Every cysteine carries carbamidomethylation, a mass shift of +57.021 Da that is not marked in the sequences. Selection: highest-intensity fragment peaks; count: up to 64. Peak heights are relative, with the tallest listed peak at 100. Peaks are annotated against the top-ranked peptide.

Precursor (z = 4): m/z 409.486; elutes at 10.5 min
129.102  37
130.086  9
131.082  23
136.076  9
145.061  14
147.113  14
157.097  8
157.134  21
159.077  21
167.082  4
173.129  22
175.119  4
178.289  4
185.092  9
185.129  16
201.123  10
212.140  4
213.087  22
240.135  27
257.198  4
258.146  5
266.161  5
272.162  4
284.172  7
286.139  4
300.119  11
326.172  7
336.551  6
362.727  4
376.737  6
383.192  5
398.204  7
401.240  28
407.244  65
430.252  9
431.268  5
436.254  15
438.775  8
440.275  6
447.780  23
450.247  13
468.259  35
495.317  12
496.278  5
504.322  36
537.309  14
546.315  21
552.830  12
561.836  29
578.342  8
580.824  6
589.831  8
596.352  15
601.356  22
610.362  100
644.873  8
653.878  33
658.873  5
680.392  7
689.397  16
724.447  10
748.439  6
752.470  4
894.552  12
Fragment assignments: 129.102 -> y1-H2O, 130.086 -> y1-NH3, 131.082 -> AS-CO internal, 145.061 -> b2, 147.113 -> y1, 157.097 -> SP-CO internal, 157.134 -> LA-CO internal, 159.077 -> AS internal, 167.082 -> SP-H2O internal, 173.129 -> SL-CO internal, 185.092 -> SP internal, 185.129 -> LA internal, 201.123 -> SL internal, 213.087 -> PD internal, 240.135 -> b3-H2O, 257.198 -> KK internal, 258.146 -> b3, 266.161 -> y2-H2O, 272.162 -> SLA internal, 284.172 -> y2, 286.139 -> DLG internal, 300.119 -> SPD internal, 326.172 -> PDL internal, 336.551 -> y9+++, 362.727 -> y6++, 383.192 -> PDLG internal, 398.204 -> b5-H2O, 407.244 -> y11+++, 436.254 -> y12+++, 438.775 -> y8-H2O++, 447.780 -> y8++, 450.247 -> y4-H2O, 468.259 -> y4, 495.317 -> y9-H2O++, 496.278 -> PDLGL internal, 504.322 -> y9++, 552.830 -> y10-H2O++, 561.836 -> y10++, 578.342 -> y5-H2O, 596.352 -> y5, 601.356 -> y11-H2O++, 610.362 -> y11++, 644.873 -> y12-H2O++, 653.878 -> y12++, 680.392 -> y13-H2O++, 689.397 -> y13++, 724.447 -> y6, 894.552 -> y8
Potential peptides:
1. GSLASPDLGLKKPSHK 99%
Elemental formula: C72H123N21O22; Calculated monoisotopic mass: 1633.9152 Da; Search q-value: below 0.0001; Protein: Tudor domain-containing protein 6 (Tdrd6, P61407); Location: 1722-1737; Species: Mus musculus; Measured neutral mass: 1633.915 Da; Order taken from the database: G1-S2, G9-L10, P13-S14

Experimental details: The origin of the sample is Mus musculus. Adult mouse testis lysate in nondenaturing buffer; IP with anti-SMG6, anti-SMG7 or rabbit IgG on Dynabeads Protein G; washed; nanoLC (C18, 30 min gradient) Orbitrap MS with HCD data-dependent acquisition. Proteins were subjected to digestion with trypsin. MS/MS on LTQ Orbitrap Elite, fragmentation by HCD.